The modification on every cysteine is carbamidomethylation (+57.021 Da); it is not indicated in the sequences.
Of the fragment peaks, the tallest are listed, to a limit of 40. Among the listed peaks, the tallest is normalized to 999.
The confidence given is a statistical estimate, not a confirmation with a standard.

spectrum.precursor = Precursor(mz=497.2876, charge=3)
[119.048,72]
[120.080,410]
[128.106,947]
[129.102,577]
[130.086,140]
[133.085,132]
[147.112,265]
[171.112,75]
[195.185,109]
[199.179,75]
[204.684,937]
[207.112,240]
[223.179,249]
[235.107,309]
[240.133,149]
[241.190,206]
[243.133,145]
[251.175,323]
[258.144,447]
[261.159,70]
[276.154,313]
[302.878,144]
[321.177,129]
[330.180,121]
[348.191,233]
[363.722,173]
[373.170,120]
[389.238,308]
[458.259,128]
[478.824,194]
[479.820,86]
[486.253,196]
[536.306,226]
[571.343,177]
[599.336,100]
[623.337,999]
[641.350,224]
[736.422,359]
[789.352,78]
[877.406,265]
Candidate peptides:
1. (+42.01)-ILKEDILSFLEK - 65%
2. ILK(+42.01)EDILSFLEK - 35%
Protein match: Lipoamide acyltransferase component of branched-chain alpha-keto acid dehydrogenase complex, mitochondrial (Dbt, P53395) | Location: 200-211 | Protein's organism: Mus musculus
Matched peaks (first sequence): 147.112 -> y1+, 276.154 -> y2+, 389.238 -> y3+, 536.306 -> y4+, 623.337 -> y5+, 736.422 -> y6+, 641.350 -> b5+, 321.177 -> b5++, 129.102 -> y1-H2O+, 130.086 -> y1-NH3+, 258.144 -> y2-H2O+, 251.175 -> b2-H2O+, 599.336 -> b10-NH3++, 128.106 -> a1+, 241.190 -> a2+, 207.112 -> int. SF-CO, 235.107 -> int. SF, 243.133 -> int. LE, 261.159 -> int. FL, 330.180 -> int. LSF-H2O, 348.191 -> int. LSF, 373.170 -> int. KED, 486.253 -> int. LKED, 120.080 -> Imm-F

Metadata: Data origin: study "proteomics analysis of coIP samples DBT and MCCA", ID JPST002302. Sample organism: Mus musculus. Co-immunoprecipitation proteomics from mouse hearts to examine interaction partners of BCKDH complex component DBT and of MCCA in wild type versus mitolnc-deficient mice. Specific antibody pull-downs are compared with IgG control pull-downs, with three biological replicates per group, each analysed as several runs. Experimental condition: genotype: wild type; treatment: anti-DBT antibody pull-down. Proteolysis: trypsin. Instrument and fragmentation method: Q Exactive, HCD.